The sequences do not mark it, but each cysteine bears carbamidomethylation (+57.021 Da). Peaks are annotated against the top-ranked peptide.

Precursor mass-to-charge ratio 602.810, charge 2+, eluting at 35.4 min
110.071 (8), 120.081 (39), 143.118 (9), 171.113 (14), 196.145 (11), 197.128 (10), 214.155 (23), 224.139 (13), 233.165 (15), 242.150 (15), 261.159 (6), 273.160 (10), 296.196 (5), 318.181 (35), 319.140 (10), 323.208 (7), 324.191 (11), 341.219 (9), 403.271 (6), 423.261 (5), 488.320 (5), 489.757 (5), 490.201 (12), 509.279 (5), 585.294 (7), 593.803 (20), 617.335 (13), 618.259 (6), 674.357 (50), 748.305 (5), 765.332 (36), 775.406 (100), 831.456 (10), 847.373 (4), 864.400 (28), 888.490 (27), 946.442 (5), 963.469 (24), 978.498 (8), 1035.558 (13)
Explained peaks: 110.071 (Imm-H); 120.081 (Imm-F); 214.155 (a2); 224.139 (b2-H2O); 242.150 (b2); 319.140 (y2); 323.208 (b3-H2O); 324.191 (b3-NH3); 341.219 (b3); 423.261 (b4-NH3); 490.201 (y4); 593.803 (prec-H2O++); 618.259 (y5); 748.305 (y6-NH3); 765.332 (y6); 847.373 (y7-NH3); 864.400 (y7); 946.442 (y8-NH3); 963.469 (y8)
Proposed peptides:
  QLVVFQGNHY, 99%
Theoretical neutral mass: 1203.6037 Da | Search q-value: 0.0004 | Cleavage: one end was not made by the enzyme

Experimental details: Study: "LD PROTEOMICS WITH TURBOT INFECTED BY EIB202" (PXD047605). Origin (species): Scophthalmus maximus. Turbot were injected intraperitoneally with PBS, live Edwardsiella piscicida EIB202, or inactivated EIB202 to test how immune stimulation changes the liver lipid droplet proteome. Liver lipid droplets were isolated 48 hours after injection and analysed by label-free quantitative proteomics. The sample: material: liver lipid droplets; time: 48 hours post-injection; treatment: PBS injection (control). The proteins underwent trypsin digestion. Spectra were recorded on Q Exactive HF using HCD fragmentation.